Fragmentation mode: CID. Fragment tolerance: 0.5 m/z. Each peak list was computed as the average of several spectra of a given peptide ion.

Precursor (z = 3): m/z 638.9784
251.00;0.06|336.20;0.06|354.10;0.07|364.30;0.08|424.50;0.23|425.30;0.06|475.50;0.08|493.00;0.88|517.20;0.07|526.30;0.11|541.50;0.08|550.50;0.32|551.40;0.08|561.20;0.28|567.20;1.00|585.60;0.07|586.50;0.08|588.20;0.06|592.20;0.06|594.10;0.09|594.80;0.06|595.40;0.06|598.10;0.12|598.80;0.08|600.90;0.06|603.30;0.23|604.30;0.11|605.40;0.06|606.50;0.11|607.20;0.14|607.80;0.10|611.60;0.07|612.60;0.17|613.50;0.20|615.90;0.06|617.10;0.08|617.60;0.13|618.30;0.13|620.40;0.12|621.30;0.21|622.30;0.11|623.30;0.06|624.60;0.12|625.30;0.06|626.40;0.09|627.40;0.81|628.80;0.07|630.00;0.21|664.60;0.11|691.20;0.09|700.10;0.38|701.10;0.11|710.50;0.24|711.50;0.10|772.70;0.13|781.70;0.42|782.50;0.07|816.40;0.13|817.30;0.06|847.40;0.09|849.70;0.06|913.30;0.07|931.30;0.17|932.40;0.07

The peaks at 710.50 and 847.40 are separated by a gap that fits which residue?
Difference 136.90, in line with histidine (H) (residue mass 137.06).

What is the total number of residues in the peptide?
A total of 16 residues.

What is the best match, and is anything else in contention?
1. TDHYALDDHHALHLTR - 99%

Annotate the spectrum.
{"336.20": "b3-H2O+", "354.10": "b3+", "424.50": "y7++", "493.00": "y8++", "517.20": "b4+", "526.30": "y4+", "550.50": "y9++", "567.20": "y14+++", "588.20": "b5+", "603.30": "b10++", "607.80": "y10++", "630.00": "b11-H2O++", "664.60": "y11++", "700.10": "y12++", "710.50": "y6+", "711.50": "y6+ isotope", "781.70": "y13++", "816.40": "b7+", "817.30": "b7+ isotope", "847.40": "y7+", "931.30": "b8+", "932.40": "b8+ isotope"}